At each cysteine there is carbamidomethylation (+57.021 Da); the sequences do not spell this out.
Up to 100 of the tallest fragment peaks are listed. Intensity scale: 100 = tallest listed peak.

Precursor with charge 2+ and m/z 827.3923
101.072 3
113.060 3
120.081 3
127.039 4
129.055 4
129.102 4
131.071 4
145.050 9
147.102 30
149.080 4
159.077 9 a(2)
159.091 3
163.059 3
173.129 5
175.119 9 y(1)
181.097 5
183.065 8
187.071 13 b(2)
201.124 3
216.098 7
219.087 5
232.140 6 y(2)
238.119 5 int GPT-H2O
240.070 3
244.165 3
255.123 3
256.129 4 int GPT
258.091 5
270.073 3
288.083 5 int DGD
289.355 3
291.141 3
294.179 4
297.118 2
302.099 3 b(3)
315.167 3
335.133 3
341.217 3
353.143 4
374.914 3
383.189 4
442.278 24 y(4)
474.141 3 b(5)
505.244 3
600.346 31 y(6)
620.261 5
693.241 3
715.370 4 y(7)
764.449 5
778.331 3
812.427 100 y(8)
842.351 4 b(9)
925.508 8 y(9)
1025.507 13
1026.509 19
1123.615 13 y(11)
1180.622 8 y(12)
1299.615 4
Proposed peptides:
#1 DADGDGPTLPDGTPIGR	0.99
Chemical formula: C68H108N20O28
Share of listed intensity explained: 54%
Backbone bonds with an ion: 11 of 16
Observed mass: 1652.770 Da
Order not shown by the fragments: D1-A2, G4-D5, P7-T8, G12-T13, P14-I15

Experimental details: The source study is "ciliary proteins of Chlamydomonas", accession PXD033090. The origin of the sample is Chlamydomonas reinhardtii. Recorded for this sample: strain: 21gr (CC-1690, mt+); genotype: wild type; material: cilia. enzyme=trypsin. MS instrument: Q Exactive HF | fragmentation: HCD.